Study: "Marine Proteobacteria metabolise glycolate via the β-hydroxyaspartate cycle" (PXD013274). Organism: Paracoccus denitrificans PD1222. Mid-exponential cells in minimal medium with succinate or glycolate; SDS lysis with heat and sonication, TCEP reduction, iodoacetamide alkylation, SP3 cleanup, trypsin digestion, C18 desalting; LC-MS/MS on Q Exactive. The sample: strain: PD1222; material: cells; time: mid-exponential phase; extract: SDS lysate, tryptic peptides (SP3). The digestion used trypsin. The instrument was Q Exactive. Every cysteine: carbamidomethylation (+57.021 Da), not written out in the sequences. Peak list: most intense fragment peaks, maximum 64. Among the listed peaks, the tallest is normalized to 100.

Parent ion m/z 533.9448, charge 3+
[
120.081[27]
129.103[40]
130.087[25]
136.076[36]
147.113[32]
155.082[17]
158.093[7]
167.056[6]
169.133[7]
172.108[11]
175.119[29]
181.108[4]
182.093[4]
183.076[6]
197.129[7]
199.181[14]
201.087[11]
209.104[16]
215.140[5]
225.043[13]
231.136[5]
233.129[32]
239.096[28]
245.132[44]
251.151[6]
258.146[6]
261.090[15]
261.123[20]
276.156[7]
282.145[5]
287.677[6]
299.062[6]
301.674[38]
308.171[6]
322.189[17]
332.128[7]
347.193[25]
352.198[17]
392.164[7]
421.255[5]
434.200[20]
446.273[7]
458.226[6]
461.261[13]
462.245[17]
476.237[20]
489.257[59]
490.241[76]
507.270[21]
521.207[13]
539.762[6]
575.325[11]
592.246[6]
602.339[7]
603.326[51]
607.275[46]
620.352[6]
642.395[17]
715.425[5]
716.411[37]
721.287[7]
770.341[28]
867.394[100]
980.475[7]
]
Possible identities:
1. QAVAHLLPYMEAEK (prob. 99%)
Mods: none
Formula: C72H114N18O21S
Explained intensity: 79%
Bonds covered: 9 of 13
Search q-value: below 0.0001
Source protein: Methionine synthase (Pden_1935, A1B3D4)
Neutral mass: 1598.813 Da
Order not shown by the fragments: Q1-H5
Assigned peaks: 129.103 [y1-H2O]; 130.087 [y1-NH3]; 136.076 [immonium Y]; 147.113 [y1]; 172.108 [a2]; 181.108 [AH-CO internal]; 182.093 [b2-H2O]; 183.076 [b2-NH3]; 201.087 [EA internal]; 209.104 [AH internal]; 233.129 [PY-CO internal]; 245.132 [b5-H2O++]; 251.151 [HL internal]; 258.146 [y2-H2O]; 261.090 [ME internal]; 261.123 [PY internal]; 276.156 [y2]; 282.145 [b3-NH3]; 301.674 [b6-H2O++]; 308.171 [VAH internal]; 322.189 [AHL internal]; 332.128 [MEA internal]; 347.193 [y3]; 352.198 [b4-H2O]; 392.164 [PYM internal]; 421.255 [VAHL internal]; 434.200 [y7++]; 458.226 [y4-H2O]; 476.237 [y4]; 489.257 [b5-H2O]; 490.241 [b5-NH3]; 507.270 [b5]; 521.207 [PYME internal]; 592.246 [PYMEA internal]; 602.339 [b6-H2O]; 603.326 [b6-NH3]; 607.275 [y5]; 620.352 [b6]; 715.425 [b7-H2O]; 716.411 [b7-NH3]; 721.287 [PYMEAE internal]; 770.341 [y6]; 867.394 [y7]; 980.475 [y8]